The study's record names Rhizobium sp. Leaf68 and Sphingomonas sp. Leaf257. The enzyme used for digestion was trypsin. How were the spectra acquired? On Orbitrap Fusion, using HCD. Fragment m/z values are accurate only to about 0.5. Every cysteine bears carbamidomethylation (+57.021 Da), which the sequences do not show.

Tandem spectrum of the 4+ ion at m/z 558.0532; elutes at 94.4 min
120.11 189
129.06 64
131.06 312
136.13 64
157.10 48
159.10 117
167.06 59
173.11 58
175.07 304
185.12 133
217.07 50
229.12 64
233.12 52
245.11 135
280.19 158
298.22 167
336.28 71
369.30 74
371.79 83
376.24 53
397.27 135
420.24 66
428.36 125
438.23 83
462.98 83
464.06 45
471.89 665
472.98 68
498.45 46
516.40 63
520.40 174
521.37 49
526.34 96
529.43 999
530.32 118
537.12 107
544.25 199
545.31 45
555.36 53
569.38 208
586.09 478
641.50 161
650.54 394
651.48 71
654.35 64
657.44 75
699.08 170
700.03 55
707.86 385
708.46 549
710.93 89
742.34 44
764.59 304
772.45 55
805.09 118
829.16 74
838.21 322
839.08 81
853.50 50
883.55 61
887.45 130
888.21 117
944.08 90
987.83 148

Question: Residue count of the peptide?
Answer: Residues: 20.

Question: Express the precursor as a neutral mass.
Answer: Subtract 1.00728 from the m/z and multiply the result by 4: 2228.184 Da.

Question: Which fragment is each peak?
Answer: 175.07: y1, 336.28: y5++, 742.34: y6, 371.79: y6++, 471.89: y8++, 529.43: y9++, 586.09: y10++, 650.54: y11++, 707.86: y12++, 764.59: y13++, 838.21: y14++, 887.45: y15++, 944.08: y16++, 987.83: y17++, 159.10: b2, 555.36: b6, 157.10: y1-H2O, 654.35: y5-NH3, 699.08: y12-H2O++, 438.23: b5-H2O, 883.55: b17-H2O++, 131.06: a2, 641.50: y11-H2O++ or b18-H2O+++, 120.11: immonium F

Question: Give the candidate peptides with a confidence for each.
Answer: SAPSIVFIDEIDSIAPKRDR
Chance of being right: 0.99

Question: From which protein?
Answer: CDC48 family AAA ATPase (HKX05_11800, A0A7Y7URY0, Sphingomonas sanguinis), residues 295 to 314; the same sequence is also encoded elsewhere (other genes: 4).